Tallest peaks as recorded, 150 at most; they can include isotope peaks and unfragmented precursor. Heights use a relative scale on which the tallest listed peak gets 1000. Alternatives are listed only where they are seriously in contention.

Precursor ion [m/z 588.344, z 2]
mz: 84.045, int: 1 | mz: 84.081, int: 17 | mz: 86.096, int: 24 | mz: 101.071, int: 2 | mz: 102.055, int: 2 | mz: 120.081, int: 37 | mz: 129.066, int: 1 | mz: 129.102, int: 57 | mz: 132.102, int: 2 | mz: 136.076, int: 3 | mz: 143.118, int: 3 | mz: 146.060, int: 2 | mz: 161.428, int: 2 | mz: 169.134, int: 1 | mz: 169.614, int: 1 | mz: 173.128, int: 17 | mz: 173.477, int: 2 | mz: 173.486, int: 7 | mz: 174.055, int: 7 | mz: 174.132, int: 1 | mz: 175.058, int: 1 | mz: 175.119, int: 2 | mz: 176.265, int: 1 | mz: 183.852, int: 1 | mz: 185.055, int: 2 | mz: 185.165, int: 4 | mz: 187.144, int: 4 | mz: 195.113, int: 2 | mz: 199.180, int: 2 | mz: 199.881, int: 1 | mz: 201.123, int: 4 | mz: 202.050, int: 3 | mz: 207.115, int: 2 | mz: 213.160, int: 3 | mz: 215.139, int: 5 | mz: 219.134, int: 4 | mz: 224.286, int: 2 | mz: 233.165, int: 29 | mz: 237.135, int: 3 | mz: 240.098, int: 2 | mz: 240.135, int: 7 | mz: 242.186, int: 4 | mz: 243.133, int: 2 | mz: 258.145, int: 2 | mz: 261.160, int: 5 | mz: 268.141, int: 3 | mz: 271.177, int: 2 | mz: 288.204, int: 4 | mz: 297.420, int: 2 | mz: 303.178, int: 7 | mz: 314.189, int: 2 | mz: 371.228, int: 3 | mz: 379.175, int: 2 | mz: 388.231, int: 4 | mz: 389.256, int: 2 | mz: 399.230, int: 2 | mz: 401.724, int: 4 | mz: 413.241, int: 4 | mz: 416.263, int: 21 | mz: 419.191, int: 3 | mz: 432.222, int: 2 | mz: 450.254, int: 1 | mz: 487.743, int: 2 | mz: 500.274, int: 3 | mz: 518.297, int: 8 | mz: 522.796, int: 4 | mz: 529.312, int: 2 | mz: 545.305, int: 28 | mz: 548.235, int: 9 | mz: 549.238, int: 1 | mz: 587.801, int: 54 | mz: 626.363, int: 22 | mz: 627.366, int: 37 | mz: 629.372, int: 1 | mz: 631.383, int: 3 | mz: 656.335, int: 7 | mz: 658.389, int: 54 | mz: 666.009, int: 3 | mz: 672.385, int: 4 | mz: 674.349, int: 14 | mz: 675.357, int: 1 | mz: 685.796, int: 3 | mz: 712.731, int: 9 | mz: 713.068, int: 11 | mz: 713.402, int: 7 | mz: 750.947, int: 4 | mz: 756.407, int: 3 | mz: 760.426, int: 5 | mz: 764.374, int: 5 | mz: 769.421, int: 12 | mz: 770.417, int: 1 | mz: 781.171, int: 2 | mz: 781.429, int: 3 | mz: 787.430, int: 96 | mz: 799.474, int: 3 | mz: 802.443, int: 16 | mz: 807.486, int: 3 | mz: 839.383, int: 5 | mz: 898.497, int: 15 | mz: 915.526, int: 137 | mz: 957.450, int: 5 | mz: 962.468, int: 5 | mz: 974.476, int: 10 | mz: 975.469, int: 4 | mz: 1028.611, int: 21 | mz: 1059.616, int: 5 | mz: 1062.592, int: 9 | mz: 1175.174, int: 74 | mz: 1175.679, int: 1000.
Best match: FLKEIEQRL [99%]
Mods: none
Molecular formula: C54H90N14O15
Calculated monoisotopic mass: 1174.6710 Da
Bonds covered: 8 of 8
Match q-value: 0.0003
Organism: Homo sapiens
Observed mass: 1174.673 Da
Stretches of unproven order: none
Fragment ions:
ion	m/z
imm E-H2O	84.045
imm K-NH3	84.081
imm L/I	86.096
imm Q	101.071
imm E	102.055
imm F	120.081
y1	132.102
a2	233.165
b2	261.160
y2-NH3	271.177
y2	288.204
internal LKE	371.228
b3	389.256
y3	416.263
internal KEIE	500.274
b4	518.297
b8^2+	522.796
y4	545.305
b5	631.383
y5	658.389
b6	760.426
y6-H2O	769.421
y6	787.430
y7-NH3	898.497
y7	915.526
y8	1028.611
precursor	1175.679

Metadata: Taxonomy: Homo sapiens. Sample details: run type: fraction series; strain: SK-N-MC expressing HLA-A*02:01; material: cells; health: Ewing sarcoma; treatment: untreated; extract: HLA class I peptides (bb7.2 immunoprecipitation); fraction: 3. The peptides went into the measurement without being digested by a protease. Mass spectrometer used: Orbitrap Fusion.